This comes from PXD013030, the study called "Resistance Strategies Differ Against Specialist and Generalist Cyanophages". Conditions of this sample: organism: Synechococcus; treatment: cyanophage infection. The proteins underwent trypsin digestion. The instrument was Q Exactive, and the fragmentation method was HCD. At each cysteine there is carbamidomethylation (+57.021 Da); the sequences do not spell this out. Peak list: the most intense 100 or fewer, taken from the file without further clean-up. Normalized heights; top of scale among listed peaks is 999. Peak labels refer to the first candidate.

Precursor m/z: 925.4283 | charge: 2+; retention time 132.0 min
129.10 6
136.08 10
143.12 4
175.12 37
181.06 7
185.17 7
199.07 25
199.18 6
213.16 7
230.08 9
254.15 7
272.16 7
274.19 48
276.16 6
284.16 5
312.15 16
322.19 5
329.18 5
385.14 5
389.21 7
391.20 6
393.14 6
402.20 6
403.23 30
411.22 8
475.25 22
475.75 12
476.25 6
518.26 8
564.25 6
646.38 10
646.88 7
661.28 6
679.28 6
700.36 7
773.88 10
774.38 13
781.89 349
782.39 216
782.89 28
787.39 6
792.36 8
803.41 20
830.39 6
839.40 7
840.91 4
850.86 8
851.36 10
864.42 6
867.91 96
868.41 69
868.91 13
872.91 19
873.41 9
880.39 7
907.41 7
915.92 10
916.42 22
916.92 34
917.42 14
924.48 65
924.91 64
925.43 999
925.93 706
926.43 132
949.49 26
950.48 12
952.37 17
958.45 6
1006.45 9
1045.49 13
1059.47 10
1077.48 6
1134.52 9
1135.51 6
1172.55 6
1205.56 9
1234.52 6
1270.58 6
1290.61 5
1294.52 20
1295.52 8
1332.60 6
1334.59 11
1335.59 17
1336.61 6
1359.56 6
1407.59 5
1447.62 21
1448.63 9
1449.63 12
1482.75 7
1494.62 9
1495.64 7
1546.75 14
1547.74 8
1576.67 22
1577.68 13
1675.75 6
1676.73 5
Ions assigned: immonium Y (136.08) | y1 (175.12) | internal LSA-18 (254.15) | internal LSA (272.16) | y2 (274.19) | b4 (385.14) | y3 (403.23) | y4 (518.26) | b6 (661.28) | y13^2 (781.89) | y13^2 M+1 (782.39) | y13^2 M+2 (782.89) | y6 (803.41) | y14-18^2 (830.39) | y14^2 (839.40) | y15^2 (867.91) | y15^2 M+1 (868.41) | p-18^2 (916.42) | p-17^2 (916.92) | p-17^2 M+1 (917.42) | p^2 (925.43) | p^2 M+1 (925.93) | p^2 M+2 (926.43) | y9-17 (1059.47) | y10-17 (1172.55) | b12 (1332.60) | b13 (1447.62) | b13 M+1 (1448.63) | b13 M+2 (1449.63) | b14 (1576.67) | b14 M+1 (1577.68)
Peptide: DGDPIYLSADREDEVR
Posterior probability: 99%
Chemical formula: C77H120N22O31; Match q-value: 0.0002; Neutral mass: 1848.842 Da